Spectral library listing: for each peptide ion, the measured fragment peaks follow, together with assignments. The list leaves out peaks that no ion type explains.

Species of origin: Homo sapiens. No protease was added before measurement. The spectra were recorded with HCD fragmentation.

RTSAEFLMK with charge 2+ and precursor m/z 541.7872
120.081 206 = imm. F, 129.102 339 = y1-H2O, 130.087 236 = y1-NH3, 147.113 465 = y1, 159.076 54 = int(SA)
260.145 70 = y2-H2O, 278.153 403 = y2, 345.186 45 = b3, 391.236 65 = y3, 517.272 52 = a5
533.277 165 = precursor-NH3 2+, 538.310 112 = y4, 545.268 393 = b5, 664.344 102 = a6, 675.313 53 = b6-NH3
692.336 843 = b6, 777.424 438 = a7, 788.400 95 = b7-NH3, 805.422 999 = b7, 908.465 378 = a8
936.460 535 = b8
How sure: high, 99%